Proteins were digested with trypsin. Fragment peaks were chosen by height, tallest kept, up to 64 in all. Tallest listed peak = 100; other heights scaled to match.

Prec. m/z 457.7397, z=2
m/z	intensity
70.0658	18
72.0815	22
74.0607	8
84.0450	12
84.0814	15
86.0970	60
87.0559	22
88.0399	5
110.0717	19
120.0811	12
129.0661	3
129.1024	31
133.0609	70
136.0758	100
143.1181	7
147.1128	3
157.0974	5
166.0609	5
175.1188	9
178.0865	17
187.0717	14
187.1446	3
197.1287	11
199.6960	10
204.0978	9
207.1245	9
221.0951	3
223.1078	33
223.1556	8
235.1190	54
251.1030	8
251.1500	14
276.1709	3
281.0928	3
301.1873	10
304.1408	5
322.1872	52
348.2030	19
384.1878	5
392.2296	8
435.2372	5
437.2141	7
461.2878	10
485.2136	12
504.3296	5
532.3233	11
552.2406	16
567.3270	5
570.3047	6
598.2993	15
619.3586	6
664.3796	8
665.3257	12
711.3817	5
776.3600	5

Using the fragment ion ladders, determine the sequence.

The precursor ion (m/z 457.7397, charge 2+) has a neutral mass of 913.465 Da.

Beginning at water plus a proton (19.018), read the y ions from the C-terminus:
y1 133.0609: +114.0431 = N
y2 204.0978: +71.0369 = A
y(n) 567.3270: +363.2292 = a gap that this step does not resolve
y(n) 664.3796: +97.0526 = P
Step from the last y ion to MH+: 250.09 = a gap, perhaps S + Y

b series, reading in from the N-terminus, initial value a proton (1.007):
b2 251.1030: +250.0957 = a gap, perhaps S + Y
b4 485.2136: +234.1106 = a gap, perhaps A + Y, or F + S, or H + P
b5 598.2993: +113.0857 = L/I
b6 711.3817: +113.0824 = L/I
Remainder from the last b ion to MH+ minus water: 185.08 = a gap, perhaps A + N, or G + Q

b 485.2136 plus y 567.3270 differs from the neutral mass plus two protons by 137.06 = H

From these steps alone: {250.0957}PHLLAN. Leu and Ile weigh the same, so both are written L.

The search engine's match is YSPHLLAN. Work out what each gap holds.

250.0957 = YS (calculated 250.095)
Its calculated mass is 913.466 Da, and the precursor gives 913.465.

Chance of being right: 0.99
Peak annotations:
70.07  Imm-P
86.10  Imm-L/I
87.06  Imm-N
110.07  Imm-H
133.06  y1
136.08  Imm-Y
187.07  y2-17
204.10  y2
207.12  int(PH-28)
223.11  a2
223.16  int(HL-28)
235.12  int(PH)
251.10  b2
251.15  int(HL)
348.20  int(PHL)
435.24  int(SPHL)
461.29  int(PHLL)
485.21  b4
532.32  int(PHLLA)
567.33  y5
570.30  a5
598.30  b5
664.38  y6
711.38  b6